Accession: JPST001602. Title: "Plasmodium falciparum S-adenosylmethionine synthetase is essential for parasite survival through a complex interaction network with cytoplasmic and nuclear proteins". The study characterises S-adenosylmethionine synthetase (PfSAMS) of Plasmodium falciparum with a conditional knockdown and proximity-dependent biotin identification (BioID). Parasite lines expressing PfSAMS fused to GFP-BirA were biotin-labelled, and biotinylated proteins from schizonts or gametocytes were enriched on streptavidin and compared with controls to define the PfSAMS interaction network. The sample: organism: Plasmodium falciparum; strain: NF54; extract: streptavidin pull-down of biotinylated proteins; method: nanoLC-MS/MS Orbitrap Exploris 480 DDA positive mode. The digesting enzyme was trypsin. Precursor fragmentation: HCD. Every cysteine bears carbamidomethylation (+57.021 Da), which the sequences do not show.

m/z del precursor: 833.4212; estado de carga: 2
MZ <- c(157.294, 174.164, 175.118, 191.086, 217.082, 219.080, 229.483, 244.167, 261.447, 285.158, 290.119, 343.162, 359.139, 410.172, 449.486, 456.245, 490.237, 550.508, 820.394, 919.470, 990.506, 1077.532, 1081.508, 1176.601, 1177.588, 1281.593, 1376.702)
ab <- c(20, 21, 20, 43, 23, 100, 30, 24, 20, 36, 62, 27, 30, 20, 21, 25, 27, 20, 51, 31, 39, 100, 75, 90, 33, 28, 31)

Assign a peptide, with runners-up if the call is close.
M[+15.9949]AASIVSAVSNFNNPK
Estimated probability: 99%

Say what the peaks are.
191.09 a2; 219.08 b2; 244.17 y2; 290.12 b3; 359.14 b4-H2O; 490.24 b5; 820.39 y7; 919.47 y8; 990.51 y9; 1077.53 y10; 1176.60 y11; 1376.70 y13

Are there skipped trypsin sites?
Zero missed sites.

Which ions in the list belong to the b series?
b2, b3 and b5.